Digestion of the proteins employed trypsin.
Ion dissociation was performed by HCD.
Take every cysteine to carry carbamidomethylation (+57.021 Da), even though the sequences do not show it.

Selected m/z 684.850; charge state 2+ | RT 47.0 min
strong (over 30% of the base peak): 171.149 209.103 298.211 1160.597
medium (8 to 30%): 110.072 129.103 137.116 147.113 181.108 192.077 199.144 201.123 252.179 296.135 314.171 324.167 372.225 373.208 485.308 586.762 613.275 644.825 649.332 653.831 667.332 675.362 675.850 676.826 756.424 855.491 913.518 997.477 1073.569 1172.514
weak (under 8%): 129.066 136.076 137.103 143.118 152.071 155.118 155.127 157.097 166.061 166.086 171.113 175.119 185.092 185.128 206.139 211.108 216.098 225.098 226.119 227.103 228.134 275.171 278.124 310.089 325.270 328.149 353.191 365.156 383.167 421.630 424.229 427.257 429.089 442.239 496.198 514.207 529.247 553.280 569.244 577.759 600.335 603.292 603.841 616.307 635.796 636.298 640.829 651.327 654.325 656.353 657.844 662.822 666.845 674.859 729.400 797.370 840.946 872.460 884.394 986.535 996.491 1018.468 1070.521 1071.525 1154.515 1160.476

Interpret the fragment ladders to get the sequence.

Converting the precursor at m/z 684.850 (2+) to neutral mass gives 1367.685 Da.

We read the y series from the C-terminus, starting from water plus a proton (19.018):
y1 147.113: +128.095 = K
y2 275.171: +128.058 = Q
y3 372.225: +97.054 = P
y4 485.308: +113.083 = L/I
y5 600.335: +115.027 = tentatively D
y? 756.424: +156.089 = tentatively R, or G + V, order unknown
y? 855.491: +99.067 = V
y? 986.535: +131.044 = M
y? 1073.569: +87.034 = S
y? 1160.597: +87.028 = S
Spacing between the final y ion and MH+: 208.10 = tentatively A + H, order unknown

Starting from a proton (1.007), the b series reads from the N-terminus:
b2 209.103: +208.096 = tentatively A + H, order unknown
b3 296.135: +87.032 = S
b4 383.167: +87.032 = S
b5 514.207: +131.040 = M
b6 613.275: +99.068 = V
b? 884.394: +271.119 = tentatively D + R, order unknown
b? 997.477: +113.083 = L/I
From the last b ion to the whole peptide (MH+ - H2O): 353.21 = an unread stretch

These steps get as far as [208.096 Da]SSMV[156.089 Da][115.027 Da]LPQK, leaving the gaps open. Each L may be isoleucine.

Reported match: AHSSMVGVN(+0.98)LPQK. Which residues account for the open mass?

208.096 = AH (calculated 208.096)
156.089 = GV (calculated 156.090)
115.027 = N(+0.98) (calculated 115.027)
Calculated mass 1367.687 Da; observed 1367.685 Da.

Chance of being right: 99%
Ion assignments: 209.10 -> b2 | 1160.60 -> y11 | 372.23 -> y3 | 675.85 -> parent-H2O++ | 110.07 -> immonium H | 649.33 -> y12++ | 181.11 -> a2 | 1073.57 -> y10 | 129.10 -> y1-H2O | 485.31 -> y4 | 756.42 -> y7 | 855.49 -> y8 | 613.28 -> b6 | 296.14 -> b3 | 147.11 -> y1 | 997.48 -> b10 | 365.16 -> b4-H2O | 986.54 -> y9 | 884.39 -> b9 | 226.12 -> PQ internal | 514.21 -> b5 | 600.34 -> y5 | 278.12 -> b3-H2O | 157.10 -> VG internal | 225.10 -> HS internal | 496.20 -> b5-H2O | 383.17 -> b4 | 275.17 -> y2